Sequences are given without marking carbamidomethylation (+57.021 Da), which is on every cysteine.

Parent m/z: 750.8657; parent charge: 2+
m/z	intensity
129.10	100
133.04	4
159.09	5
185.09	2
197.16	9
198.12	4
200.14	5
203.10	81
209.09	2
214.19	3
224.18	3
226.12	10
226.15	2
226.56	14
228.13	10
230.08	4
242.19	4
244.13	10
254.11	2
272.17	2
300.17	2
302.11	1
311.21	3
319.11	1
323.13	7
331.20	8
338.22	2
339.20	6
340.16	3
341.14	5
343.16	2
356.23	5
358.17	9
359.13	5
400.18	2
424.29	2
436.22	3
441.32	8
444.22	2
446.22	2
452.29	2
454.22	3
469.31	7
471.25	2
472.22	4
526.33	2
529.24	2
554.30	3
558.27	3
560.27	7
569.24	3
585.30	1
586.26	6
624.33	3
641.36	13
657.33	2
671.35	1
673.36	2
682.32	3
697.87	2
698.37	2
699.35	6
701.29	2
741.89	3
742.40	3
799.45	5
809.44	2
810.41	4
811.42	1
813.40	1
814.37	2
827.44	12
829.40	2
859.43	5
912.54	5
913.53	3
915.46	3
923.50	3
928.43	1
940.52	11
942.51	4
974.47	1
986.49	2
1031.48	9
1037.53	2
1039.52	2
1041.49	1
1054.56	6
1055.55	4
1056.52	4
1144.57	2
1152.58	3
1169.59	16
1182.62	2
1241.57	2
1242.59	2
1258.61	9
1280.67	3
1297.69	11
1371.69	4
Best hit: TGCPVAPTYPFYK
Confidence: strong, 85%
Mods: only the fixed ones | Precursor error: +3.3 ppm | Intensity explained: 21% | Bond coverage: 4 of 12 | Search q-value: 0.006 | Protein match: Pentulose/hexulose kinase (Ferpe_0137, H9U9U9) | Precursor neutral mass: 1499.717 Da
Annotated peaks: {"y1-H2O": 129.10, "b6": 586.26, "imm(C(cam))": 133.04, "y7": 915.46, "y4": 554.30, "a6": 558.27, "y10": 1182.62, "y8": 986.49, "b3": 319.11}

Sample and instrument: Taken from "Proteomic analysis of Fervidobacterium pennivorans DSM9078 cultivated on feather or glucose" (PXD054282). Sample from Fervidobacterium pennivorans DSM 9078. Recorded for this sample: strain: DSM 9078; genome: CP003260. The protease here was trypsin. Instrument: Orbitrap Exploris 480.